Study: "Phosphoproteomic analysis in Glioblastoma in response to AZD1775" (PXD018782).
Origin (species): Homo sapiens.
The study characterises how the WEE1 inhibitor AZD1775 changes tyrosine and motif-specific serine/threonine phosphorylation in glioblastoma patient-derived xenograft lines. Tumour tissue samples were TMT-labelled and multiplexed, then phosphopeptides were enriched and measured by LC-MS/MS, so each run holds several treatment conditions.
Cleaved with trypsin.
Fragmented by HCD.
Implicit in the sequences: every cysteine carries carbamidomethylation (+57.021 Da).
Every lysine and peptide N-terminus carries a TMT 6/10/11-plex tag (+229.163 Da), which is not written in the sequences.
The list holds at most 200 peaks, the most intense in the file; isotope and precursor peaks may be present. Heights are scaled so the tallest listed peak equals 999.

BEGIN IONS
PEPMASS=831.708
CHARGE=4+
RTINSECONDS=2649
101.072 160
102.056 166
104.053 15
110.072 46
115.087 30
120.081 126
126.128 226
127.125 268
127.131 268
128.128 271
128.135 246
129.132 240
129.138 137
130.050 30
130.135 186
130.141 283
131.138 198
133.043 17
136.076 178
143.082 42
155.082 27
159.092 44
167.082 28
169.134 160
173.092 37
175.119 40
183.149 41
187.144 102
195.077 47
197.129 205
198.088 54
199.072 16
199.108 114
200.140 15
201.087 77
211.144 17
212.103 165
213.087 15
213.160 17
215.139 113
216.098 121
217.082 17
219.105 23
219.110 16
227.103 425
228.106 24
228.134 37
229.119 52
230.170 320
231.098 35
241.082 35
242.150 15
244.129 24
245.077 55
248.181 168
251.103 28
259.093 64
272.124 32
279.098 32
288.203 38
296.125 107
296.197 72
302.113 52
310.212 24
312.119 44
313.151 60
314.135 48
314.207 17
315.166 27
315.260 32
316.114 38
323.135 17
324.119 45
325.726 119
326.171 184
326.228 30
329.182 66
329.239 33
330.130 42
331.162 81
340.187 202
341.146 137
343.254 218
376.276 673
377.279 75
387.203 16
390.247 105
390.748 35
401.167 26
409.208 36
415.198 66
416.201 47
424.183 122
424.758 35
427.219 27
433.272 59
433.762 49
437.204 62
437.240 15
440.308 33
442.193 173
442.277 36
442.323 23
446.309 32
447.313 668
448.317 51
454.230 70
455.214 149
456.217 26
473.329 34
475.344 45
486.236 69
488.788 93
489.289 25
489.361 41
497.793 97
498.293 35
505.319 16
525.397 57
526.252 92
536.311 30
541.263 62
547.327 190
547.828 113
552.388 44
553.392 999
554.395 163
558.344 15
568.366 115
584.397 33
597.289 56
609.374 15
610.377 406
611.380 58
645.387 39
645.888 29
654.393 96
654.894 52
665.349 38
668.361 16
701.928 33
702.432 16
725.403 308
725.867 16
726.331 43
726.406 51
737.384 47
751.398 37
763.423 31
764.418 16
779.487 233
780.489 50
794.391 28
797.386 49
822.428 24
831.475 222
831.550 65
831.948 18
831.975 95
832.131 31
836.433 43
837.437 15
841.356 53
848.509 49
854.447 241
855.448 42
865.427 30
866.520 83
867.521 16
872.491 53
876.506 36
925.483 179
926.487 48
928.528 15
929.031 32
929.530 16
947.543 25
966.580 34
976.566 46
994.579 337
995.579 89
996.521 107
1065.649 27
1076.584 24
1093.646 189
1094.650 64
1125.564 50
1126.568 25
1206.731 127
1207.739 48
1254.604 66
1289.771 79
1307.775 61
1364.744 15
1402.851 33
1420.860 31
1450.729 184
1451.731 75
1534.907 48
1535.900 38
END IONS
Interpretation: LPIPESQVITINPELPVEEAAEDYAK
Match confidence: near certain, 99%
Elemental formula: C145[13C]8H245N31[15N]2O48; Backbone bonds with an ion: 21 of 25; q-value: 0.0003; From protein: 6-phosphogluconolactonase (PGLS, O95336); Taxon: Homo sapiens; Neutral mass: 3322.803 Da; Order taken from the database: P4-E5, P13-L15, P16-V17
Fragment matches:
101.072 → Q immonium
102.056 → E immonium
115.087 → int(AA-CO)
126.128 → reporter ion
127.125 → reporter ion
127.131 → reporter ion
128.128 → reporter ion
128.135 → reporter ion
129.132 → reporter ion
129.138 → reporter ion
130.135 → reporter ion
130.141 → reporter ion
131.138 → reporter ion
136.076 → Y immonium
143.082 → int(AA)
169.134 → int(PV-CO)
173.092 → int(EA-CO)
183.149 → int(PI-CO)
187.144 → int(IT-CO)
197.129 → int(PV)
198.088 → int(SQ-H2O)
199.072 → int(ES-H2O)
199.108 → int(PE-CO)
200.140 → int(QV-CO)
201.087 → int(EA)
211.144 → int(PI)
212.103 → int(NP)
213.160 → int(VI)
215.139 → int(IT)
216.098 → int(SQ)
217.082 → int(ES)
227.103 → int(PE)
228.106 → int(PE) isotope
228.134 → int(QV)
229.119 → int(VE)
230.170 → intact tag
231.098 → int(EE-CO)
241.082 → int(EE-H2O)
245.077 → int(ED)
251.103 → int(DY-CO)
259.093 → int(EE)
272.124 → int(EAA)
279.098 → int(DY)
296.125 → int(PES-H2O)
296.197 → int(VIT-H2O)
310.212 → int(LPV)
312.119 → int(EEA-H2O)
314.135 → int(PES)
314.207 → int(VIT)
315.166 → int(SQV)
315.260 → a1
316.114 → int(AED)
323.135 → int(NPE-H2O)
326.171 → int(PVE)
329.182 → int(TIN)
330.130 → int(EEA)
340.187 → int(IPE)
341.146 → int(NPE)
343.254 → b1
376.276 → y1
377.279 → y1 isotope
401.167 → int(EEAA)
427.219 → int(IPES)
437.240 → int(PIPE)
440.308 → b2
442.193 → int(PESQ)
447.313 → y2
448.317 → y2 isotope
454.230 → int(INPE)
455.214 → int(PVEE)
456.217 → int(PVEE) isotope
525.397 → a3
526.252 → int(PVEEA)
536.311 → int(PELPV)
541.263 → int(PESQV)
553.392 → b3
554.395 → b3 isotope
597.289 → int(PVEEAA)
610.377 → y3
611.380 → y3 isotope
665.349 → int(PELPVE)
725.403 → y4
725.867 → y11++
726.406 → y4 isotope
779.487 → b5
780.489 → b5 isotope
836.433 → y5-H2O
837.437 → y5-H2O isotope
848.509 → b6-H2O
854.447 → y5
855.448 → y5 isotope
866.520 → b6
867.521 → b6 isotope
925.483 → y6
926.487 → y6 isotope
966.580 → a7
976.566 → b7-H2O
994.579 → b7
995.579 → b7 isotope
996.521 → y7
1065.649 → a8
1093.646 → b8
1094.650 → b8 isotope
1125.564 → y8
1126.568 → y8 isotope
1206.731 → b9
1207.739 → b9 isotope
1254.604 → y9
1289.771 → b10-H2O
1307.775 → b10
1402.851 → b11-H2O
1420.860 → b11
1450.729 → y11
1451.731 → y11 isotope
1534.907 → b12
1535.900 → b12 isotope